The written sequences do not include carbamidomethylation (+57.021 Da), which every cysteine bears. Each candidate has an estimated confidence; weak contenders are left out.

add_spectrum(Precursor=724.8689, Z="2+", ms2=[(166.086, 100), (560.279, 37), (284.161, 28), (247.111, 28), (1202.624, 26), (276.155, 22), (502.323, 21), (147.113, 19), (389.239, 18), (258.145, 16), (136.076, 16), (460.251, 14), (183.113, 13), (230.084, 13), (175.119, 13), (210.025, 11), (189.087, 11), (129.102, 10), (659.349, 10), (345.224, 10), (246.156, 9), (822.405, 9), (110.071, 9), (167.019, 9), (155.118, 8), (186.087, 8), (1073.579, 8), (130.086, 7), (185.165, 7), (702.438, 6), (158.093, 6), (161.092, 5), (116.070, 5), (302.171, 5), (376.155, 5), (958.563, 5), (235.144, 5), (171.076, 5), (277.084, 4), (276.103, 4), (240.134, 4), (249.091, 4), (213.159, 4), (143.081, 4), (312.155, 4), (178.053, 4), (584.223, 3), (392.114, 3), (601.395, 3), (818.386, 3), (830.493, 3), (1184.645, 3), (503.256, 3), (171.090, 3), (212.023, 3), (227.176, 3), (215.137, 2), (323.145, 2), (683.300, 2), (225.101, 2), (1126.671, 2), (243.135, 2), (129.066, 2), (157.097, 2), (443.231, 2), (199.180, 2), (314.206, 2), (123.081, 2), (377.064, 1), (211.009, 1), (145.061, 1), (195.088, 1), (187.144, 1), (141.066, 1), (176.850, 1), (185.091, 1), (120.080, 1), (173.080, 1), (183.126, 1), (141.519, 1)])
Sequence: VM[+15.9949]EDQQTVLLEK [very strong, 99%]
Mods: oxidation on M2
Elemental formula: C61H105N15O23S
Calculated monoisotopic mass: 1447.7228 Da
Precursor error: +0.3 ppm
Explained intensity: 34%
Species: Synechococcus elongatus
Order taken from the database: V1-M2
Assignments: 147.113 (y1) | 276.155 (y2) | 389.239 (y3) | 502.323 (y4) | 601.395 (y5) | 702.438 (y6) | 830.493 (y7) | 958.563 (y8) | 1073.579 (y9) | 1202.624 (y10) | 247.111 (b2) | 376.155 (b3) | 129.102 (y1-H2O) | 130.086 (y1-NH3) | 258.145 (y2-H2O) | 183.113 (b2-CH4SO) | 312.155 (b3-CH4SO) | 683.300 (b6-CH4SO) | 314.206 (internal TVL) | 392.114 (internal M[+15.9949]ED)

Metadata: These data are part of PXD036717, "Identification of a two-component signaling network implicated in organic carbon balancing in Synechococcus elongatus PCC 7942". The sample under study is from Synechococcus elongatus PCC 7942 = FACHB-805. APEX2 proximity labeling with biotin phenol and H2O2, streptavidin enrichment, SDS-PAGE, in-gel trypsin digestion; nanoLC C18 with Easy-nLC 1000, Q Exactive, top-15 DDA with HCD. The sample: strain: PCC 7942; material: cells; genotype: sucrose export strain (CscB-SPS); extract: streptavidin-enriched biotinylated proteins; comparison: RpaA-APEX2 bait versus parent strain without fusion. The protein sample was treated with trypsin for digestion. Run on Q Exactive. The peak lists were processed by MaxQuant, which moves fragments of known charge to their 1+ m/z.